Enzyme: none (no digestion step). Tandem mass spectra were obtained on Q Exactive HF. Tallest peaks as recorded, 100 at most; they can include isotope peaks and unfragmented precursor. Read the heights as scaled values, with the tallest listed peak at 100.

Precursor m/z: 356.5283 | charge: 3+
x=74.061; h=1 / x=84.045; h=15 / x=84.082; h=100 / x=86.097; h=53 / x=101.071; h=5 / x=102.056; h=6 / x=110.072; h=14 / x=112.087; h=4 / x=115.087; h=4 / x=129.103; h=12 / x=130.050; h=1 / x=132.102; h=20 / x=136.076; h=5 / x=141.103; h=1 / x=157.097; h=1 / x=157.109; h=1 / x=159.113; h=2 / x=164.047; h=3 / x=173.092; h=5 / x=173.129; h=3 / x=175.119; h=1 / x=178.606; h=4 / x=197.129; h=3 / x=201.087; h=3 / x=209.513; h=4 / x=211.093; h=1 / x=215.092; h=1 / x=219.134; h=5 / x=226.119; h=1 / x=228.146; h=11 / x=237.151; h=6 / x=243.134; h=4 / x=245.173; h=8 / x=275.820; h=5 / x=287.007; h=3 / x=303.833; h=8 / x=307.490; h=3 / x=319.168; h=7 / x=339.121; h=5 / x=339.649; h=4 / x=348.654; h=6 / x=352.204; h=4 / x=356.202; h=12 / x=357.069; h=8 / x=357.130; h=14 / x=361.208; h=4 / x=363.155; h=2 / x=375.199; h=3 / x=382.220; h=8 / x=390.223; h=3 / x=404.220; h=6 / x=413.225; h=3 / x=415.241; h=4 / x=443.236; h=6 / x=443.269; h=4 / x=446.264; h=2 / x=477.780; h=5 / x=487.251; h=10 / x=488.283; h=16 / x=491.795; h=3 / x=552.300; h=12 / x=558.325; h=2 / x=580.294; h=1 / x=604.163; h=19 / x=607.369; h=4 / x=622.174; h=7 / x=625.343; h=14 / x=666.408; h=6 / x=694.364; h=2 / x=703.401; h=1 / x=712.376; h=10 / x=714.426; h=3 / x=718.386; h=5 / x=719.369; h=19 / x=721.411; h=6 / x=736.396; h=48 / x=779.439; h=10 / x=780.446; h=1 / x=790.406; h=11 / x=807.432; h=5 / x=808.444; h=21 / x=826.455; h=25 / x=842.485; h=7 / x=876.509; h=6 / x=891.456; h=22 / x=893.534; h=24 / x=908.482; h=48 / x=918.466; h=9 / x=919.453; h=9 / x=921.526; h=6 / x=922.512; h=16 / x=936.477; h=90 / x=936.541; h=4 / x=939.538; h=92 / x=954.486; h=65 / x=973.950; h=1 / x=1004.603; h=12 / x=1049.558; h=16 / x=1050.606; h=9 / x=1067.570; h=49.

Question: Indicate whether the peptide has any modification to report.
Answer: No, there is none to report.

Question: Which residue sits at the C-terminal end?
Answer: Leucine or isoleucine, L/I.

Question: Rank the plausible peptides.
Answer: RAQSHRAEL [very high]

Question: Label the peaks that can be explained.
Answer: 84.045: imm(E-H2O) | 86.097: imm(L/I) | 101.071: imm(Q) | 102.056: imm(E) | 110.072: imm(H) | 112.087: imm(R-NH3) | 132.102: y1 | 178.606: b3 2+ | 228.146: b2 | 243.134: y2-H2O | 404.220: b7 2+ | 415.241: a4 | 443.236: b4 | 488.283: y4 | 552.300: a5 | 580.294: b5 | 625.343: y5 | 694.364: y6-H2O | 712.376: y6 | 718.386: b6-H2O | 719.369: b6-NH3 | 736.396: b6 | 779.439: a7 | 780.446: a7 13C | 790.406: b7-NH3 | 807.432: b7 | 908.482: a8 | 918.466: b8-H2O | 919.453: b8-NH3 | 936.477: b8 | 1067.570: p
Likely also present: KPQRPKNSL (3+, m/z 356.55): 219.134: y2 | 558.325: y5 | 607.369: b5 | 714.426: y6 | 842.485: y7 | 936.541: b8 | 939.538: y8